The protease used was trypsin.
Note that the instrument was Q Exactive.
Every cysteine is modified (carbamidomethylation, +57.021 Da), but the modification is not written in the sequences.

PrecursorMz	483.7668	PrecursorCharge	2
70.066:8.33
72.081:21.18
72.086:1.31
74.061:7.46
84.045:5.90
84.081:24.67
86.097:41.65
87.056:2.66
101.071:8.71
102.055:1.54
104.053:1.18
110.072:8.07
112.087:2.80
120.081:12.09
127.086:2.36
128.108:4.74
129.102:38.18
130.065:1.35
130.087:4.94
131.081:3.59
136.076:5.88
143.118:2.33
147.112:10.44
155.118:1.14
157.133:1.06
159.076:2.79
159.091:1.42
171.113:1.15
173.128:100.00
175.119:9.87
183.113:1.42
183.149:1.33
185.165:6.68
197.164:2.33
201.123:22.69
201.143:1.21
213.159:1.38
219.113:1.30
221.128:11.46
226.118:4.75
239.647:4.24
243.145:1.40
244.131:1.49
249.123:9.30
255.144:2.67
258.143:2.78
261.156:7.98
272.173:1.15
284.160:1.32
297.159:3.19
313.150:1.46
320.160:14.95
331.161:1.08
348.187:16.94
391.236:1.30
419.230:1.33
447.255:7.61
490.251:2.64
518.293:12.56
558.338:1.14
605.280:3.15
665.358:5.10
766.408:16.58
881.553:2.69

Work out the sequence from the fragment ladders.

The precursor, m/z 483.7668 with charge state 2+, has neutral mass 965.519 Da.

y-ion series, C-terminus onward, starting at 19.018 (water plus a proton):
y1 147.112: +128.094 = K
y2 261.156: +114.044 = N
y3 348.187: +87.031 = S
y4 447.255: +99.068 = V
y5 518.293: +71.038 = A
y6 665.358: +147.065 = F
y7 766.408: +101.050 = T
Last y ion to whole peptide (MH+): 200.12 = a gap that fits L/I + S, or T + V (order open)

These singly charged ions give only part of the sequence: {200.12}TFAVSNK.

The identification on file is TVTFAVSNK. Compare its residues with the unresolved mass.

200.12 = TV (calculated 200.116)
The whole peptide comes to 965.518 Da, against 965.519 measured.

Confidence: very high, 99%
Fragment ions: 72.081 = immonium V | 74.061 = a1 | 84.081 = immonium K-NH3 | 87.056 = immonium N | 120.081 = immonium F | 129.102 = y1-H2O | 130.087 = y1-NH3 | 143.118 = internal-AV-CO | 147.112 = y1 | 171.113 = internal-AV | 173.128 = a2 | 183.113 = b2-H2O | 201.123 = b2 | 219.113 = internal-FA | 221.128 = internal-TF-CO | 243.145 = y2-H2O | 244.131 = y2-NH3 | 249.123 = internal-TF | 258.143 = internal-AVS | 261.156 = y2 | 284.160 = b3-H2O | 320.160 = internal-TFA | 331.161 = y3-NH3 | 348.187 = y3 | 419.230 = internal-VTFA | 447.255 = y4 | 518.293 = y5 | 665.358 = y6 | 766.408 = y7